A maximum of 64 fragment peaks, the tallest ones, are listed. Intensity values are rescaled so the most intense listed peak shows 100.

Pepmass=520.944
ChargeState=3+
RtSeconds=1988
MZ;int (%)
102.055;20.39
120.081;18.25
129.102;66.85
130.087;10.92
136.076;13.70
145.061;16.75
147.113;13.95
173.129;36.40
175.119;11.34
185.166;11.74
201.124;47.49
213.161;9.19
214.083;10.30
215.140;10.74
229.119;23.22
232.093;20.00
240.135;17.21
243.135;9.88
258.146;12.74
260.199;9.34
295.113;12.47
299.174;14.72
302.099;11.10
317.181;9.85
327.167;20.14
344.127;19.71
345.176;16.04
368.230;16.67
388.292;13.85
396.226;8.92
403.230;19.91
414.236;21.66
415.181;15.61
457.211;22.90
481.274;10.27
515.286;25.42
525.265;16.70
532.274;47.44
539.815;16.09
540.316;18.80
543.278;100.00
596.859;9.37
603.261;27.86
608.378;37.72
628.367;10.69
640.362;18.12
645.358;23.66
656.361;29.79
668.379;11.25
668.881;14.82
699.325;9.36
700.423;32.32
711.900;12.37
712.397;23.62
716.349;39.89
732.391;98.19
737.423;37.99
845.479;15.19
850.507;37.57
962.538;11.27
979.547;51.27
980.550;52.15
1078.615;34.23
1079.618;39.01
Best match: KMPMDIISLEVER
Reliability: 99%
Formula: C67H117N17O21S2; Bonds covered: 7 of 12; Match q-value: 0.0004; Source protein: Glutamate N-acetyltransferase (argJ, P62065); Precursor neutral mass: 1559.810 Da; Order not fixed by the main ion series: K1-D5, V11-E12
Identified fragments:
  102.055 imm E
  175.119 y1
  344.127 int. PMD
  403.230 y3
  414.236 y7-H2O^2
  457.211 int. PMDI
  532.274 y4
  603.261 b5
  645.358 y5
  699.325 b6-NH3
  716.349 b6
  732.391 y6
  845.479 y7
Likely also present: KIGDEISGSIVELEGYKLK/4 at m/z 520.29, with y1 147.113, y2 260.199, y3 388.292, b5 543.278, y5 608.378, b6 656.361, y6 737.423, y7 850.507, y8 979.547, y9 1078.615

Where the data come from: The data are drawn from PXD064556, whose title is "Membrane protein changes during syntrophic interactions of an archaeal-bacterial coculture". Species in the dataset: Nitratidesulfovibrio vulgaris str. Hildenborough and Methanococcus maripaludis S2. The sample: treatment: monoculture; material: whole cells; medium: CCMA medium, anaerobic, 37 °C; time: stationary phase. Digestion: trypsin. Tandem mass spectra were obtained on Orbitrap Exploris 480 by means of HCD fragmentation.